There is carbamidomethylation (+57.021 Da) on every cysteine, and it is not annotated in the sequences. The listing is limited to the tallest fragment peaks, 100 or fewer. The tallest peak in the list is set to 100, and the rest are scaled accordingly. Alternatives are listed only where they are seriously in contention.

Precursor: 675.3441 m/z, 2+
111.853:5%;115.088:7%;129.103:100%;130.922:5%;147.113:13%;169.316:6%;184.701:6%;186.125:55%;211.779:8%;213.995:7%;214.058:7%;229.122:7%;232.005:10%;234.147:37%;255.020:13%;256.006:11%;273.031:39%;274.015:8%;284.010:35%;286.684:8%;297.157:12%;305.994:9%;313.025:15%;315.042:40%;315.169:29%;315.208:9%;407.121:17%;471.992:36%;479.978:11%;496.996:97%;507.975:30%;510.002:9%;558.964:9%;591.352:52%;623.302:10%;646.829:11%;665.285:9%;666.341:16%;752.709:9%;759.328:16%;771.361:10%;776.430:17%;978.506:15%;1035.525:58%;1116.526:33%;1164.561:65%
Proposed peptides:
  GKEGSDANPFLSK, probability 99%
Theoretical neutral mass: 1348.6623 Da
Assignments:
147.113	y1+
234.147	y2+
591.352	y5+
776.430	y7+
978.506	y9+
1035.525	y10+
1164.561	y11+
646.829	y12++
186.125	b2+
315.169	b3+
759.328	b8+
1116.526	b11+
129.103	y1-H2O+
297.157	b3-H2O+
666.341	prec-H2O++

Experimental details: The biological source of the sample is Homo sapiens. Digestion protease: trypsin. Which fragmentation method? HCD.